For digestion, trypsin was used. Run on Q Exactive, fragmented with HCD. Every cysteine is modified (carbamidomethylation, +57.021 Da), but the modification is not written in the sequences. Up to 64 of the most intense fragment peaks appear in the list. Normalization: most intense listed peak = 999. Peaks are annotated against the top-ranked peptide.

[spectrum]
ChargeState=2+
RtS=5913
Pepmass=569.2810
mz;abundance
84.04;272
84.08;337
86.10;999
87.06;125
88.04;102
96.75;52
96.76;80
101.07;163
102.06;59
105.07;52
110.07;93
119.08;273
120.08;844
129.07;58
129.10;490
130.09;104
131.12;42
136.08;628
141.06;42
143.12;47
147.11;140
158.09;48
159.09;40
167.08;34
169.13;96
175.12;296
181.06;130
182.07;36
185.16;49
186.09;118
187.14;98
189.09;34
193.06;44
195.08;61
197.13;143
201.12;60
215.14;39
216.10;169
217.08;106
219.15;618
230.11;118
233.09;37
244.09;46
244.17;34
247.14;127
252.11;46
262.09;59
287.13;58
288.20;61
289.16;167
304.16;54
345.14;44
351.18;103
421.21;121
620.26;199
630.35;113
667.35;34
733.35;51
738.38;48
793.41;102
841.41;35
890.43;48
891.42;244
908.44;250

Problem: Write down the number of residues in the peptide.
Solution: Number of residues: 9.

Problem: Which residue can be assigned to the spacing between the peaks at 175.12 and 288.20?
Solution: The separation is 113.08, consistent with leucine or isoleucine (L/I) at residue mass 113.08.

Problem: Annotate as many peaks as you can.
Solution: y1 = 175.12, y2 = 288.20, y5 = 630.35, y6 = 793.41, y7 = 908.44, b2 = 230.11, b3 = 345.14, y1-17 = 158.09, y7-18 = 890.43, y7-17 = 891.42, Imm-E-18 = 84.04, Imm-L/I = 86.10, Imm-N = 87.06, Imm-D = 88.04, Imm-Q = 101.07, Imm-E = 102.06, Imm-Y = 136.08

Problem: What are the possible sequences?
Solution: TQDYVNEIR - 99%

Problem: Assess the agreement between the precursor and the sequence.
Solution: The expected m/z is 569.2804, making the error +1.1 ppm.

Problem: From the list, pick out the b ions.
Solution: b2 and b3.